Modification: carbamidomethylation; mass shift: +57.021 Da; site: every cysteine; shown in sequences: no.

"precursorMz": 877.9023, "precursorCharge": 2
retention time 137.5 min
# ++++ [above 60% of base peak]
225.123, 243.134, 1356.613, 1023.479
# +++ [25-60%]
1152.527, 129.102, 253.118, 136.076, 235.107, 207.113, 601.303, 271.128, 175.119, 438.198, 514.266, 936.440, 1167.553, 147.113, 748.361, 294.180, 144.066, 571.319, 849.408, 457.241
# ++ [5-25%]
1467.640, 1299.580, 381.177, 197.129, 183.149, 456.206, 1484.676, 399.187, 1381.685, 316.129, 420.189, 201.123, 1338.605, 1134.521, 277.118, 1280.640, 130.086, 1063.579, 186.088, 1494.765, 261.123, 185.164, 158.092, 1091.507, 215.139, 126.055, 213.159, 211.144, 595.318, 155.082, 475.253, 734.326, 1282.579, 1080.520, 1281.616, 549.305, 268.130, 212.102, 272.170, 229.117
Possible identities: {"[Acetyl]-EVQGFESSTFSGYFK": 0.45, "anything else": 0.55}
Peaks accounted for:
129.102	y1-18
130.086	y1-17
136.076	imm Y
144.066	a1
147.113	y1
158.092	int QG-28
186.088	int QG
207.113	int FS-28
235.107	int FS
243.134	a2
253.118	b2-18
271.128	b2
277.118	int FE
294.180	y2
381.177	b3-18
399.187	b3
438.198	b4-18
456.206	b4
457.241	y3
514.266	y4
601.303	y5
734.326	y13-17^2
748.361	y6
849.408	y7
936.440	y8
1023.479	y9
1134.521	y10-18
1152.527	y10
1282.579	y11-17
1299.580	y11
1338.605	y12-18
1356.613	y12
1467.640	y13-17
1484.676	y13

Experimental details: The sample originates from Mus musculus. The sample: material: whole brain lysate immunoprecipitate; treatment: anti-Gαo IP, GTPγS; dose: 100 µM nucleotide; extract: gel plug in-gel tryptic digest. The proteins underwent trypsin digestion. Recorded with HCD fragmentation (instrument: Q Exactive Plus).